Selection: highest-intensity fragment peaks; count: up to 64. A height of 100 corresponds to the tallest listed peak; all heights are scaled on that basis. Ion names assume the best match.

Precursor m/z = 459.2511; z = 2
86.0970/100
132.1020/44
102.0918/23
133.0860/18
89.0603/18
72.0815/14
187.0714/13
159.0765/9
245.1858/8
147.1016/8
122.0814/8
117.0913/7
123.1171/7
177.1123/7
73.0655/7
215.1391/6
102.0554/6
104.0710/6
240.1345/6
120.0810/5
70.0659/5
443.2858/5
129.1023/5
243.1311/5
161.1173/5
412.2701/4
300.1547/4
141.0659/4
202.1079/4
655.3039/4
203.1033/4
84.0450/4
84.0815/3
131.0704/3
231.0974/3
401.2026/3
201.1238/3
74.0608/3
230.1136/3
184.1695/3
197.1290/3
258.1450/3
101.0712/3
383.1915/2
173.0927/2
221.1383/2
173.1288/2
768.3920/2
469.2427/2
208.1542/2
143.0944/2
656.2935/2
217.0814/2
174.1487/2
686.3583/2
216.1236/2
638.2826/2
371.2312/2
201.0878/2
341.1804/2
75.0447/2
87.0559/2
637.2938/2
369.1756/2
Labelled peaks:
  132.1020 y1
  245.1858 y2
  187.0714 b2
  300.1547 b3
  401.2026 b4
  371.2312 y4-H2O
  383.1915 b4-H2O
  655.3039 b7-H2O
  656.2935 b7-NH3
  768.3920 b8-H2O
  159.0765 a2
  173.1288 internal-SL-CO
  197.1290 internal-LT-H2O
  201.1238 internal-SL
  215.1391 internal-LT
  230.1136 internal-TQ
  240.1345 internal-GSL-H2O
  258.1450 internal-GSL
  74.0608 imm. T
  84.0450 imm. E-H2O
  86.0970 imm. L/I
  101.0712 imm. Q
  102.0554 imm. E
Assignment: GELTQGSLL
Conf.: very high, 99%
Mods: none
Elemental formula: C39H68N10O15
Calculated monoisotopic mass: 916.4866 Da
Precursor error: +1.2 ppm
Intensity explained: 53%
Cleavages seen: 5 of 8
Protein match: Antigen peptide transporter 2 (TAP2, Q03519)
Species: Homo sapiens
Residues whose order the peaks leave open: G1-E2, Q5-S7

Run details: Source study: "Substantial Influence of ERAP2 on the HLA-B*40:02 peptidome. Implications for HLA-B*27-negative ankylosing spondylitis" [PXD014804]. Organism of origin: Homo sapiens. Experimental condition: strain: HMy2.C1R transfected with HLA-B*40:02; material: B lymphoblastoid cells; extract: HLA class I-bound peptides (W6/32 immunoaffinity, acid elution). These are peptides measured without any protease digest. Acquisition details: instrument Q Exactive, fragmentation HCD.